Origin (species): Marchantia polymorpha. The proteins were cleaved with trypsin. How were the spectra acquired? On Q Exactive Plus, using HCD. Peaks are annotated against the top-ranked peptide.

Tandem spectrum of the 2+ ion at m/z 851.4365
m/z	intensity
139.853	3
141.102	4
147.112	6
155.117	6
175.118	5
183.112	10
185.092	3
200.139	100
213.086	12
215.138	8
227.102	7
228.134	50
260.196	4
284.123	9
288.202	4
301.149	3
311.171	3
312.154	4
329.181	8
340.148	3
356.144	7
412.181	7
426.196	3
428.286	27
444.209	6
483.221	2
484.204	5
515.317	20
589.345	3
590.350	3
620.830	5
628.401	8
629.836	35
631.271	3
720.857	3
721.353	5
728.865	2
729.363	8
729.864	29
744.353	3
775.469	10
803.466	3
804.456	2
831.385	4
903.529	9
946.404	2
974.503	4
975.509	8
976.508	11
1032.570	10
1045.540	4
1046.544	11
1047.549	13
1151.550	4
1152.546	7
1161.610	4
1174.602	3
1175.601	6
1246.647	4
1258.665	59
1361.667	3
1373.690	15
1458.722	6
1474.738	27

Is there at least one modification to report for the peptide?
No, none to report.

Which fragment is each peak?
147.112: y1 +K
260.196: y2 +I
428.286: y4 +PA
515.317: y5 +S
628.401: y6 +L
775.469: y7 +F
903.529: y8 +Q
1032.570: y9 +E
1161.610: y10 +E
1258.665: y11 +P
629.836: y11²⁺
1373.690: y12 +D
1474.738: y13 +T
228.134: b2 +NI
329.181: b3 +T
444.209: b4 +D
620.830: y11-H2O²⁺
728.865: y13-H2O²⁺
729.363: y13-NH3²⁺
311.171: b3-H2O
312.154: b3-NH3
426.196: b4-H2O
200.139: a2
185.092: internal-SP
213.086: internal-DP
215.138: internal-IT
227.102: internal-PE
356.144: internal-PEE
484.204: internal-PEEQ
631.271: internal-PEEQF
744.353: internal-PEEQFL

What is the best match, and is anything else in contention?
NITDPEEQFLSPAIK - 0.99

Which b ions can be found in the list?
b2, b3 and b4.